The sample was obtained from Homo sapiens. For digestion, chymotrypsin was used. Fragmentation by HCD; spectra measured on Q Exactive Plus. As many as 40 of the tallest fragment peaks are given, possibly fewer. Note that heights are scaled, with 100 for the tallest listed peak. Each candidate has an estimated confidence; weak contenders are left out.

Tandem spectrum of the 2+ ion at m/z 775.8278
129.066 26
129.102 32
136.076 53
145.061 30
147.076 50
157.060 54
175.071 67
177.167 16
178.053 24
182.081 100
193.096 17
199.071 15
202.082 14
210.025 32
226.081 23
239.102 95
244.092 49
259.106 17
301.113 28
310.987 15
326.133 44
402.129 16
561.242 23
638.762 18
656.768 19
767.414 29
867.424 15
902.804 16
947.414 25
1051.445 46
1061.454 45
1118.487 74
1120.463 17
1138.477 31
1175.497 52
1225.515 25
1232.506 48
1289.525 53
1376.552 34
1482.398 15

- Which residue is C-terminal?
  The residue is tyrosine (Y).

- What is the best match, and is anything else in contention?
  #1 SSSGGGGGGGRFSSSSGY, confident

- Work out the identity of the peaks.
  {"182.081": "y1 +Y", "239.102": "y2 +G", "326.133": "y3 +S", "947.414": "y9", "1061.454": "y11 +GG", "1118.487": "y12 +G", "1175.497": "y13 +G", "1232.506": "y14 +G", "1289.525": "y15 +G", "1376.552": "y16 +S", "175.071": "b2 +SS", "1051.445": "b13", "1138.477": "b14 +S", "1225.515": "b15 +S", "656.768": "b16^2+ +S", "157.060": "b2-H2O", "244.092": "b3-H2O", "301.113": "b4-H2O", "1120.463": "b14-H2O", "561.242": "b14-NH3^2+", "147.076": "a2", "145.061": "internal-SG", "202.082": "internal-SGG", "136.076": "imm. Y"}

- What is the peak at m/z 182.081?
  The peak at m/z 182.081 is the ion y1, which here means the last residue (Y), charge 1+.

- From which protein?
  Keratin, type I cytoskeletal 9 (KRT9, P35527), residues 36 to 53.